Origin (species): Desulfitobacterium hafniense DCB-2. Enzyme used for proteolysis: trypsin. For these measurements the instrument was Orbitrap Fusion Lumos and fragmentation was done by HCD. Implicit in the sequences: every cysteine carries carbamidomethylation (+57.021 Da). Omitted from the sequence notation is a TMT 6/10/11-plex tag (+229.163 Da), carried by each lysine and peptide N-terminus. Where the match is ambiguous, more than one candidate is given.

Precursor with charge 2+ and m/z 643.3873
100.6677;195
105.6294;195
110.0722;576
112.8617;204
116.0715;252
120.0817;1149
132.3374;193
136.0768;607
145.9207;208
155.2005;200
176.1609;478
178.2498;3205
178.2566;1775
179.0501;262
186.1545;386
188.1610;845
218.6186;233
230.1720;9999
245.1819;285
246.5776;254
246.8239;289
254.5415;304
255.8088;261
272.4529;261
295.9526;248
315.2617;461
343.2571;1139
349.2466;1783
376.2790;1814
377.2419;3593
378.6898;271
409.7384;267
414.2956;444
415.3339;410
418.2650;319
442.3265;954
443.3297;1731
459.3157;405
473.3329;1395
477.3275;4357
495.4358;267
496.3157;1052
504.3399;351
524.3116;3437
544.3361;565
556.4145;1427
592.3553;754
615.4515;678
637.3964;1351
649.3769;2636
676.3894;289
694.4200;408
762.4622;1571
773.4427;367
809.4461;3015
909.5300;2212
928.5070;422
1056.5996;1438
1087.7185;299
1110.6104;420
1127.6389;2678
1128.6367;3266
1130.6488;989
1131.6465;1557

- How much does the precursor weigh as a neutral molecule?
  1284.760 Da, from (m/z − 1.00728) × 2.

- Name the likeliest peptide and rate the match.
  FFIGDTK
Posterior probability: 0.99
Could also be: nothing close

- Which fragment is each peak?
  376.2790 = y1 +K; 477.3275 = y2 +T; 592.3553 = y3 +D; 649.3769 = y4 +G; 762.4622 = y5 +I; 909.5300 = y6 +F; 377.2419 = b1 +F; 524.3116 = b2 +F; 637.3964 = b3 +I; 694.4200 = b4 +G; 809.4461 = b5 +D; 459.3157 = y2-H2O; 349.2466 = a1; 496.3157 = a2; 120.0817 = immonium F; 230.1720 = cleaved tag

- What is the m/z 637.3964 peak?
  The signal at m/z 637.3964 is annotated b3: the first 3 residues (FFI), charge 1+.

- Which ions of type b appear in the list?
  b1, b2, b3, b4 and b5.